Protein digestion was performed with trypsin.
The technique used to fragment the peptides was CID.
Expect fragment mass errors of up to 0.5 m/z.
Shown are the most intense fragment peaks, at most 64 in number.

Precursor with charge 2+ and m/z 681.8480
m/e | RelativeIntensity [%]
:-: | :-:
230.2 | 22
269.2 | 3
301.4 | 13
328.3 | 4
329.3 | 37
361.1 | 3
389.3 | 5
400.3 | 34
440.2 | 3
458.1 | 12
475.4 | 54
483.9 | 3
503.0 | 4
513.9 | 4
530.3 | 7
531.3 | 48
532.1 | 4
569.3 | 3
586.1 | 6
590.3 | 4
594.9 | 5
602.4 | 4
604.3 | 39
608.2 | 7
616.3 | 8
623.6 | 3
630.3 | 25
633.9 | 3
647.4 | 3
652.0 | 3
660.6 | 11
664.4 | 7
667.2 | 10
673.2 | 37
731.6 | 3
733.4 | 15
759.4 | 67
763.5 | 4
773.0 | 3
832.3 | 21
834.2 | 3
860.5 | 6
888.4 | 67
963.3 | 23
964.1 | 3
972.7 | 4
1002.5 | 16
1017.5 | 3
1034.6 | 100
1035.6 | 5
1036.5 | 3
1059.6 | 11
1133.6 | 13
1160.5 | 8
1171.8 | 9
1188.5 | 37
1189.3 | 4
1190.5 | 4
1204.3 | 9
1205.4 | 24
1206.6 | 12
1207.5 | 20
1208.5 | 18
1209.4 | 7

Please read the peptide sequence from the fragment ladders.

The precursor ion (m/z 681.8480, charge 2+) has a neutral mass of 1361.681 Da.

Stepping through the y ions from the C-terminus, beginning from water plus a proton (19.018):
y(n) 361.1: +342.1 = a gap that may be R + W (this step gives no order)
y(n) 475.4: +114.3 = N
y(n) 604.3: +128.9 = E
y(n) 733.4: +129.1 = E
y(n) 832.3: +98.9 = V
y(n) 963.3: +131.0 = M
y(n) 1034.6: +71.3 = A
Step from the last y ion to MH+: 328.1 = V with the terminal +229.16

b series, reading in from the N-terminus, initial value a proton (1.007):
b1 329.3: +328.3 = V with the terminal +229.16
b2 400.3: +71.0 = A
b3 531.3: +131.0 = M
b4 630.3: +99.0 = V
b5 759.4: +129.1 = E
b6 888.4: +129.0 = E
b7 1002.5: +114.1 = N
b8 1059.6: +57.1 = G
b9 1188.5: +128.9 = E
MH+ - H2O - last b ion: 156.2 = R

The peptide comes out as (tmt)-VAMVEENGER, calculated mass 1361.681 Da.

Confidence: 99%
Explained peaks:
- 301.4: a1
- 329.3: b1
- 361.1: y3
- 400.3: b2
- 458.1: y4-NH3
- 475.4: y4
- 531.3: b3
- 532.1: b3 isotope
- 586.1: y5-H2O
- 602.4: a4
- 604.3: y5
- 630.3: b4
- 673.2: precursor-H2O 2+
- 733.4: y6
- 759.4: b5
- 832.3: y7
- 860.5: a6
- 888.4: b6
- 963.3: y8
- 1002.5: b7
- 1017.5: y9-NH3
- 1034.6: y9
- 1035.6: y9 isotope
- 1059.6: b8
- 1188.5: b9